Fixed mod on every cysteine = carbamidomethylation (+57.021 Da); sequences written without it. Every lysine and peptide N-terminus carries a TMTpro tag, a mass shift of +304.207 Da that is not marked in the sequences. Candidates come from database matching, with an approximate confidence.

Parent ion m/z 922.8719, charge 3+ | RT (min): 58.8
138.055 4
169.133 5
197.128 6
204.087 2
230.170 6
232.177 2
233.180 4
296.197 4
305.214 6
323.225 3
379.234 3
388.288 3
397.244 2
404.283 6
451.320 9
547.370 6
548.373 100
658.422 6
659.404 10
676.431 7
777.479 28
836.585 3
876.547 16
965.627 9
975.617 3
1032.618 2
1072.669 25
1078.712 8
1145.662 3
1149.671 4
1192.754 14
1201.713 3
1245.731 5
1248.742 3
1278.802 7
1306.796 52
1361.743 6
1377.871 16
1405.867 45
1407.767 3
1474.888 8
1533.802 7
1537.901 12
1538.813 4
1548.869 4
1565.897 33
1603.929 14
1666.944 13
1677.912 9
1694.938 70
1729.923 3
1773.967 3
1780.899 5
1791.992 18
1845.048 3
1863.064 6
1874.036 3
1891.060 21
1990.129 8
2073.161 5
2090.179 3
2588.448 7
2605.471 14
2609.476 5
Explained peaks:
451.32	y1 +K
548.37	y2 +P
676.43	y3 +Q
777.48	y4 +T
876.55	y5 +V
975.62	y6 +V
1072.67	y7 +P
1201.71	y8 +E
1361.74	y9 +C
404.28	b1 +V
836.59	b2 +K
965.63	b3 +E
1078.71	b4 +L
1192.75	b5 +N
1306.80	b6 +N
1405.87	b7 +V
1565.90	b8 +C
1694.94	b9 +E
1791.99	b10 +P
1891.06	b11 +V
1990.13	b12 +V
658.42	y3-H2O
659.40	y3-NH3
1548.87	b8-NH3
1677.91	b9-NH3
1773.97	b10-H2O
1874.04	b11-NH3
2073.16	b13-H2O
1278.80	a6
1377.87	a7
1537.90	a8
1666.94	a9
1863.06	a11
169.13	internal PV-CO
197.13	internal PV
296.20	internal PVV
397.24	internal PVVT
305.21	whole tag
Best candidate: VKELNNVCEPVVTQPK
Chance of being right: 99%
PTMs: only the fixed ones | Molecular formula: C104[13C]21H211N25[15N]6O35S | Error: +0.3 ppm | From protein: Heat shock protein 105 kDa (Hsph1, Q66HA8) | Organism: Rattus norvegicus

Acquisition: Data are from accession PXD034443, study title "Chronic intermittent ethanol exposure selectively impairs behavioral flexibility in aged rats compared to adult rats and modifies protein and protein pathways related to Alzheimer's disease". Biological source: Rattus norvegicus. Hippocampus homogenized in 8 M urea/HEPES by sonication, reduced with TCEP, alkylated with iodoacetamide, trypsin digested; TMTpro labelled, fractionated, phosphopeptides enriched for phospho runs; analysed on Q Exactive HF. Conditions of this sample: material: hippocampus; time: aged (70 weeks old at start); tmt mix: ethanol gavage and water gavage rats; fraction: 8. Digestion enzyme: trypsin. The instrument in this experiment was Q Exactive HF.